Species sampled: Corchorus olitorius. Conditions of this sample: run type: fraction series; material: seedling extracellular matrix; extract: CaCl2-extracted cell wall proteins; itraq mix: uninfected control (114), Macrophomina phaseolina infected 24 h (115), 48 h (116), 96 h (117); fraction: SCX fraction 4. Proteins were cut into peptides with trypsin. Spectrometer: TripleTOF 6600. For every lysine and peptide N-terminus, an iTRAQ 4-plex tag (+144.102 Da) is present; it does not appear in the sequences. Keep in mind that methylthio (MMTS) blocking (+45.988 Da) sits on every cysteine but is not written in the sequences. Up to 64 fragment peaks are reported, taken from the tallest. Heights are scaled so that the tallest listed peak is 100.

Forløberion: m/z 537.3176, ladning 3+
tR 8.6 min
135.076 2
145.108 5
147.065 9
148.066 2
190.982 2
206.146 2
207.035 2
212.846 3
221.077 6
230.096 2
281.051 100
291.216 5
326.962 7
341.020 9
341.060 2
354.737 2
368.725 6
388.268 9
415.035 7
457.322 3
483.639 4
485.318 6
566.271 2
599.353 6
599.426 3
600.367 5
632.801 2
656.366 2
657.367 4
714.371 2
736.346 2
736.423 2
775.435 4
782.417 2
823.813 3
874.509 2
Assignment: NLINHVTQGTPK, 99%
PTMs: only the fixed ones
Theoretical neutral mass: 1608.9191 Da
Error: +7.3 ppm
Cleavages seen: 6 of 11
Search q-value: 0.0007
Measured neutral mass: 1608.931 Da
Assignments: tag ion = 145.11 | y1 = 291.22 | y2 = 388.27 | a3 = 457.32 | b3 = 485.32 | b4 = 599.35 | y5-NH3 = 657.37 | b5 = 736.42 | y6 = 775.44 | y7 = 874.51